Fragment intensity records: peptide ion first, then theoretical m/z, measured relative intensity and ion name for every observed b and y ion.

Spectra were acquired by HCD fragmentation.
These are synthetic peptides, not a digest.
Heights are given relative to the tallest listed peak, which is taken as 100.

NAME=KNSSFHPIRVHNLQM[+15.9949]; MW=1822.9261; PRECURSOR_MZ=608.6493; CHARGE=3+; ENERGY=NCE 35
# m/z	height	ion
166.053	100	y(1)
209.108	1	b(4)^2
243.145	4	b(2)
294.112	13	y(2)
330.177	2	b(3)
351.172	5	b(6)^2
407.196	2	y(3)
456.240	1	b(8)^2
521.239	1	y(4)
534.291	3	b(9)^2
562.306	2	y(9)^2
564.278	5	b(5)
583.825	1	b(10)^2
630.835	2	y(10)^2
652.355	7	b(11)^2
658.298	1	y(5)
701.337	12	b(6)
709.376	18	b(12)^2
765.918	10	b(13)^2
791.401	1	y(13)^2
798.389	2	b(7)
829.947	5	b(14)^2
848.423	3	y(14)^2
1123.604	4	y(9)

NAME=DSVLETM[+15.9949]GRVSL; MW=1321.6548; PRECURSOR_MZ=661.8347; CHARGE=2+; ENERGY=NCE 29
# m/z	height	ion
132.102	12	y(1)
203.066	54	b(2)
219.134	43	y(2)
302.135	93	b(3)
318.202	5	y(3)
339.684	1	y(6)^2
390.208	12	y(7)^2
415.219	32	b(4)
454.729	2	y(8)^2
474.303	5	y(4)
503.237	10	b(9)^2
511.271	22	y(9)^2
531.325	40	y(5)
544.261	12	b(5)
552.771	2	b(10)^2
560.805	6	y(10)^2
596.287	2	b(11)^2
645.309	4	b(6)
678.360	29	y(6)
779.408	97	y(7)
792.344	1	b(7)
908.451	100	y(8)
1005.467	9	b(9)
1021.535	67	y(9)
1104.535	12	b(10)
1120.603	5	y(10)
1191.567	2	b(11)

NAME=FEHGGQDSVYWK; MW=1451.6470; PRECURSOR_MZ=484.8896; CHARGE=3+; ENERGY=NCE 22
# m/z	height	ion
147.113	17	y(1)
248.631	4	y(3)^2
298.166	5	y(4)^2
328.643	10	b(6)^2
333.192	15	y(2)
341.682	3	y(5)^2
386.156	33	b(7)^2
399.195	6	y(6)^2
429.672	30	b(8)^2
496.255	100	y(3)
588.775	9	y(10)^2
595.324	63	y(4)
653.778	5	b(11)^2
656.279	7	b(6)
682.356	27	y(5)
771.306	16	b(7)
797.383	24	y(6)
858.338	20	b(8)
957.406	4	b(9)

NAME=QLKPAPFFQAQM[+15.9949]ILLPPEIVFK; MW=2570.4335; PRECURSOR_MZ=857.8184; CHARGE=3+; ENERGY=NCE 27
# m/z	height	ion
147.113	2	y(1)
242.150	3	b(2)
294.181	4	y(2)
370.245	1	b(3)
393.250	3	y(3)
415.245	5	y(7)^2
465.266	2	b(8)^2
506.334	2	y(4)
529.295	4	b(9)^2
538.335	3	b(5)
564.814	4	b(10)^2
628.843	3	b(11)^2
635.376	1	y(5)
635.388	1	b(6)
702.361	16	b(12)^2
732.429	5	y(6)
758.903	8	b(13)^2
782.456	3	b(7)
815.445	9	b(14)^2
829.482	100	y(7)
871.987	3	b(15)^2
929.524	4	b(8)
942.566	29	y(8)
1055.650	24	y(9)
1057.583	3	b(9)
1101.605	1	y(19)^2
1128.620	4	b(10)
1168.734	11	y(10)
1256.679	3	b(11)
1315.769	4	y(11)
1443.828	1	y(12)
1514.865	2	y(13)

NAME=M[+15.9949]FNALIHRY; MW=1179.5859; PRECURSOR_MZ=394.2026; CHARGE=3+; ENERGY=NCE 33
# m/z	height	ion
182.081	11	y(1)
238.124	24	y(3)^2
294.666	14	y(4)^2
295.111	6	b(2)
338.182	20	y(2)
351.208	4	y(5)^2
386.727	5	y(6)^2
409.154	5	b(3)
443.748	2	y(7)^2
475.241	100	y(3)
480.191	7	b(4)
588.325	57	y(4)
701.409	16	y(5)
772.446	7	y(6)
886.489	2	y(7)

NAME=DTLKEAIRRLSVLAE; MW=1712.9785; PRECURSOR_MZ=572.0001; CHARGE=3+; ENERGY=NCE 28
# m/z	height	ion
148.060	100	y(1)
217.082	32	b(2)
219.098	61	y(2)
330.166	2	b(3)
332.182	4	y(3)
431.250	1	y(4)
458.261	1	b(4)
464.267	1	b(8)^2
472.288	1	y(8)^2
528.830	2	y(9)^2
542.317	4	b(9)^2
564.348	24	y(10)^2
587.304	5	b(5)
598.859	2	b(10)^2
628.870	45	y(11)^2
642.375	2	b(11)^2
691.909	12	b(12)^2
692.917	79	y(12)^2
748.451	58	b(13)^2
749.459	91	y(13)^2
783.970	80	b(14)^2
799.983	2	y(14)^2

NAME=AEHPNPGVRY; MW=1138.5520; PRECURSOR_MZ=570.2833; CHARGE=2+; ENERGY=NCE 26
# m/z	height	ion
201.087	1	b(2)
338.146	54	b(3)
401.714	6	y(7)^2
435.199	1	b(4)
470.243	58	y(8)^2
479.746	4	b(9)^2
534.765	3	y(9)^2
549.242	5	b(5)
591.325	10	y(5)
705.368	5	y(6)
802.421	100	y(7)
939.480	3	y(8)

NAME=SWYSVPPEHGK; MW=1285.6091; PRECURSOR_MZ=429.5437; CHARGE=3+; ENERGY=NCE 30
# m/z	height	ion
147.113	20	y(1)
204.134	9	y(2)
274.119	48	b(2)
332.674	60	y(6)^2
341.193	17	y(3)
437.182	6	b(3)
470.236	3	y(4)
524.214	2	b(4)
567.289	47	y(5)
664.341	100	y(6)
763.410	5	y(7)
850.442	3	y(8)

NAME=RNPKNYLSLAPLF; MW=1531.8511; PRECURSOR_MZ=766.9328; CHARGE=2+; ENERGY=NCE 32
# m/z	height	ion
166.086	4	y(1)
271.151	12	b(2)
279.170	21	y(2)
376.223	81	y(3)
387.206	2	b(6)^2
443.748	3	b(7)^2
447.260	13	y(4)
487.264	5	b(8)^2
496.299	5	b(4)
543.806	4	b(9)^2
579.325	9	b(10)^2
583.334	6	y(10)^2
610.342	5	b(5)
627.851	15	b(11)^2
684.393	5	b(12)^2
773.405	4	b(6)
886.489	9	b(7)
973.521	6	b(8)
1086.605	20	b(9)
1157.643	100	b(10)

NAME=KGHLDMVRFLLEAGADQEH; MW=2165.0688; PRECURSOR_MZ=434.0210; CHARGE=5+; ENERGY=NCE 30
# m/z	height	ion
156.077	100	y(1)
264.606	7	y(4)^2
276.150	3	b(5)^2
285.119	8	y(2)
300.125	8	y(5)^2
323.183	2	b(3)
399.890	9	b(10)^3
413.178	7	y(3)
437.585	13	b(11)^3
469.255	3	b(8)^2
480.599	11	b(12)^3
528.205	40	y(4)
542.790	9	b(9)^2
551.294	3	b(5)
599.242	5	y(5)
599.332	62	b(10)^2
655.874	57	b(11)^2
656.263	7	y(6)
720.395	84	b(12)^2
755.914	3	b(13)^2
784.424	11	b(14)^2